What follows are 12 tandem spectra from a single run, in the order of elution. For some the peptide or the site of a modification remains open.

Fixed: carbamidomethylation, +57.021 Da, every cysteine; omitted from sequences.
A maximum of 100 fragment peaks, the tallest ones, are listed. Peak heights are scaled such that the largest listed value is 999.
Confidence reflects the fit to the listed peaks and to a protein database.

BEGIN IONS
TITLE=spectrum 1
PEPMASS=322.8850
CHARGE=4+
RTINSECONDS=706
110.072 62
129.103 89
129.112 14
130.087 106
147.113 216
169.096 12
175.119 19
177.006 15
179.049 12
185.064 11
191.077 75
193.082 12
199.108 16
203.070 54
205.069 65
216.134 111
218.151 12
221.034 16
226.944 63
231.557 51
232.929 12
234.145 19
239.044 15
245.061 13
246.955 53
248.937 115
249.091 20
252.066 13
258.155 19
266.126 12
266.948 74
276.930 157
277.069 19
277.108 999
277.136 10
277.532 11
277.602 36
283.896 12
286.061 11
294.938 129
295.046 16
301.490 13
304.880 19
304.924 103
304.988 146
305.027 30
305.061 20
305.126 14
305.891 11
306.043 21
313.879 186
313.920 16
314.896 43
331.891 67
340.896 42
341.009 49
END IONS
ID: unknown

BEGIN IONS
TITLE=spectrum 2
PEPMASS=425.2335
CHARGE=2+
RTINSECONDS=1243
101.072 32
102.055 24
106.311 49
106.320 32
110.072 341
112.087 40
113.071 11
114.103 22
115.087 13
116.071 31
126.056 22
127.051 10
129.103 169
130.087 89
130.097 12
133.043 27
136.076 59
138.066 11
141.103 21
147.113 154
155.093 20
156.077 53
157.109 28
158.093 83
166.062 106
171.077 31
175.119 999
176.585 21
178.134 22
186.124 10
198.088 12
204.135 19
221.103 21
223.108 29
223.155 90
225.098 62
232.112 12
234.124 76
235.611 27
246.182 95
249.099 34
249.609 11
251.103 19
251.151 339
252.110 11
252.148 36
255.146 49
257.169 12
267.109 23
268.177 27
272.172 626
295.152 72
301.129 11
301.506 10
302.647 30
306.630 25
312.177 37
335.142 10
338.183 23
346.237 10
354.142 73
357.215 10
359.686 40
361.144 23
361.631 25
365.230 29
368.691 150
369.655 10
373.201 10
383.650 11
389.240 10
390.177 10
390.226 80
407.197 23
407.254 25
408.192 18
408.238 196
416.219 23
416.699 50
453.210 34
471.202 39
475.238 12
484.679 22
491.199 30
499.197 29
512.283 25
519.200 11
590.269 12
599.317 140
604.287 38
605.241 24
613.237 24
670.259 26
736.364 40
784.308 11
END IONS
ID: LHSHEVK
Confidence in the match: fairly high, 85%
Chemical formula: C37H60N12O11; Mass error: +2.3 ppm; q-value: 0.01; Organism: Gallus gallus
Fragment annotation:
102.055	immonium E
110.072	immonium H
129.103	y1-H2O
130.087	y1-NH3
147.113	y1
223.155	a2
246.182	y2
251.151	b2
302.647	b5^2
338.183	b3
354.142	SHE internal
357.215	y3-H2O
359.686	y6-H2O^2
368.691	y6^2
453.210	SHEV internal
475.238	b4
491.199	HSHE internal
512.283	y4
599.317	y5
604.287	b5

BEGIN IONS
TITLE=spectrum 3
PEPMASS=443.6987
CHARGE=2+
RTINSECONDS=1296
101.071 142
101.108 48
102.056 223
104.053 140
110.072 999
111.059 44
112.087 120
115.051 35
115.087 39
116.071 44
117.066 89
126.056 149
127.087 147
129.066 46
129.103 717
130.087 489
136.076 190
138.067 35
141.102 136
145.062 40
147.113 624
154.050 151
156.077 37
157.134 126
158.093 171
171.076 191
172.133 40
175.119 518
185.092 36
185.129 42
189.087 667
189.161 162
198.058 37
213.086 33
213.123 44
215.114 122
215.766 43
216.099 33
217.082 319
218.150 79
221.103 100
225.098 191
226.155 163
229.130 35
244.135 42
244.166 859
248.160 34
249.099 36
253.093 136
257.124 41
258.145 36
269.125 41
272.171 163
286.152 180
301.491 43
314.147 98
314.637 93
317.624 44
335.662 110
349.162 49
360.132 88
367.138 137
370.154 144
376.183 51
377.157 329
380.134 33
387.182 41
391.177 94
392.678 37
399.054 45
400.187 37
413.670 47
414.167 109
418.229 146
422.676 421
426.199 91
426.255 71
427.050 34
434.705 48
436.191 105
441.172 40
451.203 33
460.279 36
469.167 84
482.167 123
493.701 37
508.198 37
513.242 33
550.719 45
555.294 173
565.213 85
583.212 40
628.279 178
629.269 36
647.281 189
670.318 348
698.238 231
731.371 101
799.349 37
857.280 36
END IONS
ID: unassigned

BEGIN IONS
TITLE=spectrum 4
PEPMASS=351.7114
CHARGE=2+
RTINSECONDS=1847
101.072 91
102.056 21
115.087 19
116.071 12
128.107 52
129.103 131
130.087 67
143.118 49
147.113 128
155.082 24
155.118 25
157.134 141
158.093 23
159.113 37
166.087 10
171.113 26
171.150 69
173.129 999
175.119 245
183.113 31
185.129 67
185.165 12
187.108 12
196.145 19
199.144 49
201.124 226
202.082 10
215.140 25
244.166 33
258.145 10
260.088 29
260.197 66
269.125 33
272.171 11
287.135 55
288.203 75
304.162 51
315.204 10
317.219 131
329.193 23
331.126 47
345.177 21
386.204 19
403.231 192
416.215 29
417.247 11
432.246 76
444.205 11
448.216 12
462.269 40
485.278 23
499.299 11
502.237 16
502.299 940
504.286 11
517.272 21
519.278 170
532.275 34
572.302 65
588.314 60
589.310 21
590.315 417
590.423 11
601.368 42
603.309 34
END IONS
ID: TVGQAVK
Confidence in the match: low, 55%
Other candidates: TVVGQAK - very low, 10%
More than one peptide fits the precursor and some of the fragments.
Fragment annotation for the first candidate:
101.072	immonium Q
129.103	y1-H2O
130.087	y1-NH3
143.118	AV-CO internal
147.113	y1
171.113	AV internal
173.129	a2
183.113	b2-H2O
201.124	b2
258.145	b3
317.219	y3
386.204	b4
485.278	y5-NH3
502.299	y5
601.368	y6

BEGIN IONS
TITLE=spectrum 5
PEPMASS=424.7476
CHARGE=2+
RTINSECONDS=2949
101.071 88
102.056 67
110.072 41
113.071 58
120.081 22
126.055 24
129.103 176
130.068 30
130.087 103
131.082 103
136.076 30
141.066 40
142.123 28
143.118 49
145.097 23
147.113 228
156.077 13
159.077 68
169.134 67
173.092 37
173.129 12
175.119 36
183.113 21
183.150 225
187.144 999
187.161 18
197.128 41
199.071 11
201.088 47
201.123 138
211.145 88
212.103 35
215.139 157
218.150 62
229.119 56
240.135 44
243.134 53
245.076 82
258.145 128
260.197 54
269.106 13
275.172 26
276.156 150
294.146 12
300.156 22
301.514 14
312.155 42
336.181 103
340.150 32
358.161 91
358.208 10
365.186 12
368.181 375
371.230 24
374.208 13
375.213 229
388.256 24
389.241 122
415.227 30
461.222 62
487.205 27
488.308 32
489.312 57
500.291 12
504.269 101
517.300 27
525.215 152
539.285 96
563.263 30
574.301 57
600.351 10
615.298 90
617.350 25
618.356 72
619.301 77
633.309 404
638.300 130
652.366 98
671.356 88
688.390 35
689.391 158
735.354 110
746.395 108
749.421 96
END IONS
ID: unassigned

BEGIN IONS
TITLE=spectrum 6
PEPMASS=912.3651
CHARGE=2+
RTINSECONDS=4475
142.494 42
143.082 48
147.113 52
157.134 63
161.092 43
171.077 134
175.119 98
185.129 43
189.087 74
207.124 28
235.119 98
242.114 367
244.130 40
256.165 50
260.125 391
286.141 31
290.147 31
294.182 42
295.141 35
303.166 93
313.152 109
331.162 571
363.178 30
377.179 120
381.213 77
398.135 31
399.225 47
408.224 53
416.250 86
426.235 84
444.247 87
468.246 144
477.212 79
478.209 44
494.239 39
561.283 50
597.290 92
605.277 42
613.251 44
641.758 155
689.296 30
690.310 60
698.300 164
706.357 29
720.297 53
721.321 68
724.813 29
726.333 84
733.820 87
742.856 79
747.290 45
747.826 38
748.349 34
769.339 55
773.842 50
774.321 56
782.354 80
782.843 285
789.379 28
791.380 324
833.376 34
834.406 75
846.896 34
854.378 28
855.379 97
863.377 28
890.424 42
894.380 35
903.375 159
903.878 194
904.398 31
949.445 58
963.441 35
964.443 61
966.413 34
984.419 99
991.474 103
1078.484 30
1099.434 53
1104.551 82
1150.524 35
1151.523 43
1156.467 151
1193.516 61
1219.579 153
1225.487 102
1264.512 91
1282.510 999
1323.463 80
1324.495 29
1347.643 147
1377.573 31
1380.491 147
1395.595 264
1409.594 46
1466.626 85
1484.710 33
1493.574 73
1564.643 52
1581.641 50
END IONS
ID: QNGDSEDEDLCAISDR
Confidence in the match: fairly high, 90%
Chemical formula: C69H110N22O34S; Mass error: -6.5 ppm; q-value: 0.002; Organism: Gallus gallus
Fragment annotation:
175.119	y1
290.147	y2
377.179	y3
398.135	b4-NH3
721.321	y6
834.406	y7
903.375	precursor-H2O^2
903.878	precursor-H2O^2+i
949.445	y8
1078.484	y9
1193.516	y10
1409.594	y12
1581.641	y14

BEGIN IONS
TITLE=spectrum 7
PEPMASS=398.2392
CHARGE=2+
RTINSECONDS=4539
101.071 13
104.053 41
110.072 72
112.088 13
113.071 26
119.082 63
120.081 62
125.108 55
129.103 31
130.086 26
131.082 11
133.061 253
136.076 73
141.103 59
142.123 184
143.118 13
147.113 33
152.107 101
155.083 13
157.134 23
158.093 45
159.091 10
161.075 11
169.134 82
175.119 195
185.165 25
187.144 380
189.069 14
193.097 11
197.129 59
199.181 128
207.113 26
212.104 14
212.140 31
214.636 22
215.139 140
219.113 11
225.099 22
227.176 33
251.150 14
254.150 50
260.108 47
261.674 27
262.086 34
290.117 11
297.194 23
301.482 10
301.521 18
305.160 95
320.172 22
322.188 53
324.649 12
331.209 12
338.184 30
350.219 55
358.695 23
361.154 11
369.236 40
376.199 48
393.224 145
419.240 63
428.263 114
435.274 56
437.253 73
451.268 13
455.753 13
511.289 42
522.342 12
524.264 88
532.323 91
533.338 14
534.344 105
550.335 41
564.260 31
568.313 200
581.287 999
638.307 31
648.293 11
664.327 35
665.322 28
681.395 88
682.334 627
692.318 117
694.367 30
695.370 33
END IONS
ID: IHVTVLN
Confidence in the match: low, 60%
Fragment annotation:
110.072	immonium H
133.061	y1
251.150	b2
350.219	b3
451.268	b4
522.342	a5
532.323	b5-H2O
550.335	b5

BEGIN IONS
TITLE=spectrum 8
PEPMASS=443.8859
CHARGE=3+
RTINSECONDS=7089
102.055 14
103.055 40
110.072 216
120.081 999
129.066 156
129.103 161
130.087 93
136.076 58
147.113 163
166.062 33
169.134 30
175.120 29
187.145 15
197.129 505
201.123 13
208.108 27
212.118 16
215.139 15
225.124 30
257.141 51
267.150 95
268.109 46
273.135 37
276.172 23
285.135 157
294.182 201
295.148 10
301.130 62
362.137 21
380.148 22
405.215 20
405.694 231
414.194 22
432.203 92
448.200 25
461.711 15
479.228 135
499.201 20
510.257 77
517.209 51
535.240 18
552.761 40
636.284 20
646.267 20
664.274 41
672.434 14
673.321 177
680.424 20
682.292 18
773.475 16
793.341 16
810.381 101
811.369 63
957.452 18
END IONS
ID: unidentified

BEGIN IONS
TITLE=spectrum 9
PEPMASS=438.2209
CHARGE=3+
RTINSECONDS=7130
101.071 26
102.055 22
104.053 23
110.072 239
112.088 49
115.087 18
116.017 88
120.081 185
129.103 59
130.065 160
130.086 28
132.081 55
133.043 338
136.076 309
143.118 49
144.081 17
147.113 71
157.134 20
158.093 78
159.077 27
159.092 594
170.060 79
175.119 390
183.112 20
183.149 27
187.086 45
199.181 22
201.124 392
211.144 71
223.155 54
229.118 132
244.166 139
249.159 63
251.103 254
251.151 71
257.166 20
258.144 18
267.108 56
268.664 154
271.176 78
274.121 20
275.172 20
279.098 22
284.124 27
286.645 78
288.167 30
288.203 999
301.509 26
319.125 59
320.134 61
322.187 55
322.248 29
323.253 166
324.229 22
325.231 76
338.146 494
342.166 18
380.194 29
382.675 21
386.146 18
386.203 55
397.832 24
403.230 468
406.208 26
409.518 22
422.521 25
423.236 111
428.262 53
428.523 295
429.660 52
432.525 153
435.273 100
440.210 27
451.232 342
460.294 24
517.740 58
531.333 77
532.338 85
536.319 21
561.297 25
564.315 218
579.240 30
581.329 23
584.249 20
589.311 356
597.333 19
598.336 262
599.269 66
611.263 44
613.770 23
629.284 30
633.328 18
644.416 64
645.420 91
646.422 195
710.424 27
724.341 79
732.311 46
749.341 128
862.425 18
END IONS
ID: AEHILCWDLR
Confidence in the match: high, 98%
Chemical formula: C58H89N17O16S; Mass error: +1.1 ppm; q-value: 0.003; Organism: Gallus gallus
Fragment annotation:
102.055	immonium E
110.072	immonium H
112.088	immonium R-NH3
133.043	immonium C(cam)
158.093	y1-NH3
159.092	immonium W
175.119	y1
201.124	DL-CO internal
223.155	HI-CO internal
229.118	DL internal
251.151	HI internal
267.108	EH internal
271.176	y2-NH3
274.121	LC internal
286.645	y4-NH3^2
288.203	y2
320.134	b3-H2O
338.146	b3
380.194	EHI internal
386.203	y3-NH3
403.230	y3
423.236	a4
451.232	b4
536.319	a5
564.315	b5
589.311	y4
724.341	b6
732.311	y5-NH3
749.341	y5
862.425	y6

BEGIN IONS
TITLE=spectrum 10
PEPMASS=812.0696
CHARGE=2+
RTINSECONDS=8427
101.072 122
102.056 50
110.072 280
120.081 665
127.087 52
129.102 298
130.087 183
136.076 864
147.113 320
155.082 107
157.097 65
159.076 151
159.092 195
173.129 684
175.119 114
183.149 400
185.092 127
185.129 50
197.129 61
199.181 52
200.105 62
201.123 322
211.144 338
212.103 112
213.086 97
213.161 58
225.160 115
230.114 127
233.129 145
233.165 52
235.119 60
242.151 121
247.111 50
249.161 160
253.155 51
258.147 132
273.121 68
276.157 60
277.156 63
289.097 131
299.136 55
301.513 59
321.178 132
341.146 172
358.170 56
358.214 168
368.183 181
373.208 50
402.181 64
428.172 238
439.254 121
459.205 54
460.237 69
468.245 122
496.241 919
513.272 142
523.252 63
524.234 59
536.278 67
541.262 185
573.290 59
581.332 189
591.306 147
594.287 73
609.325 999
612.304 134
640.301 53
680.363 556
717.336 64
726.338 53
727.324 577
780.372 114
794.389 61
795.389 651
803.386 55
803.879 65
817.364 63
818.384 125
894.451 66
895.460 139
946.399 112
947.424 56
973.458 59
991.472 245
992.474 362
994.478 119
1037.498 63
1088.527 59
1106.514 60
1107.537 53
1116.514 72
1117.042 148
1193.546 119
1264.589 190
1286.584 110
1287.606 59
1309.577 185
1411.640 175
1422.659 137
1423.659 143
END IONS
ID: none found

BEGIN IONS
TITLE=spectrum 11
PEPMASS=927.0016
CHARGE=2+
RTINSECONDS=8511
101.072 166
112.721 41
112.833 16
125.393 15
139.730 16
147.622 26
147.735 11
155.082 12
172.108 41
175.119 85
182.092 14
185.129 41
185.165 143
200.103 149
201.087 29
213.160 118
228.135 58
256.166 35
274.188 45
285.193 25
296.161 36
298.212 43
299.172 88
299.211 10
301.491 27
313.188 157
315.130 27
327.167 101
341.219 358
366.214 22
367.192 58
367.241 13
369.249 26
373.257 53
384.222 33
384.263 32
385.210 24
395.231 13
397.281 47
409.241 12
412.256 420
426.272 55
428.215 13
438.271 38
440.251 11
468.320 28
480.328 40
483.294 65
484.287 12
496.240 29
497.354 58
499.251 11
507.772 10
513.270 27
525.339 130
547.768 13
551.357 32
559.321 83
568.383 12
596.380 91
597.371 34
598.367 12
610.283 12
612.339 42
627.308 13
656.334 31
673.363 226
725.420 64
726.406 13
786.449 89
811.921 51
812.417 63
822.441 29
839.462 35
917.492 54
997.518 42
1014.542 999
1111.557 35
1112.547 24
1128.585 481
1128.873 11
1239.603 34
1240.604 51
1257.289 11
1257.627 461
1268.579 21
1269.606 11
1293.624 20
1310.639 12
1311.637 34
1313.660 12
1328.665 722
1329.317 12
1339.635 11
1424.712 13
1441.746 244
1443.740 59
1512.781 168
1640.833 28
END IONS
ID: GLGIAIRTM[Oxidation]FTDTSVVR
Confidence in the match: very low, 35%
Fragment annotation:
175.119	y1
228.135	b3
274.188	y2
298.212	IAI internal
341.219	b4
373.257	y3
384.263	a5
412.256	b5
525.339	b6
1311.637	y11-NH3
1328.665	y11
1424.712	y12-NH3
1441.746	y12
1512.781	y13

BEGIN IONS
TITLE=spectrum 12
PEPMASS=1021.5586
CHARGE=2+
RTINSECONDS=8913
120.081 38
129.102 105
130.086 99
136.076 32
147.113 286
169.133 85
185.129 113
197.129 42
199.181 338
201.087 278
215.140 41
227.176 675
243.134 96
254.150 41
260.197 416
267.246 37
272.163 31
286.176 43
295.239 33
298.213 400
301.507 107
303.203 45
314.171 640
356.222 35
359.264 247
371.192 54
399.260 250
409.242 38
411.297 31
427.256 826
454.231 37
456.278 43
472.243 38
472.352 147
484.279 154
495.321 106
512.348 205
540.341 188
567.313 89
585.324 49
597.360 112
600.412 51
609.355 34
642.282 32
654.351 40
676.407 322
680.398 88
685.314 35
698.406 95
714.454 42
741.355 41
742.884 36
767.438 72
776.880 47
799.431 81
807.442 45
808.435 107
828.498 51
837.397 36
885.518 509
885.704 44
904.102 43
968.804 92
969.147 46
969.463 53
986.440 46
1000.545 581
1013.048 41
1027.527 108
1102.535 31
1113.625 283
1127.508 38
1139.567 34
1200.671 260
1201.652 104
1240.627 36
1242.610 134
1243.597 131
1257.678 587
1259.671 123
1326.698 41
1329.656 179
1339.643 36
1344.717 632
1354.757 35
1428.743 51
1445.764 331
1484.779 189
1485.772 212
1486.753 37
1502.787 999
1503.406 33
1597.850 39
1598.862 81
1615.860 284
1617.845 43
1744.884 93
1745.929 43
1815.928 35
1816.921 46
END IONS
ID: no reliable match

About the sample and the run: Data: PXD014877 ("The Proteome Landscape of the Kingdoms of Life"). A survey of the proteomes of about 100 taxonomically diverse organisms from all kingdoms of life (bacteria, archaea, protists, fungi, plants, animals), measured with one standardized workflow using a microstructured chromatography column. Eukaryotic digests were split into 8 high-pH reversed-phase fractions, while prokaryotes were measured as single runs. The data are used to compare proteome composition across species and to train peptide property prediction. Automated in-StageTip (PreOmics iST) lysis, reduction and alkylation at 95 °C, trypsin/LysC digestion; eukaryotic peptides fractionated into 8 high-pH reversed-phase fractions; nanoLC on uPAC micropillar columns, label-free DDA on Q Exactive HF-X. Sample details: organism: Gallus gallus; fraction: high-pH fraction 7. The proteins underwent trypsin digestion. For these spectra the fragmentation method was HCD.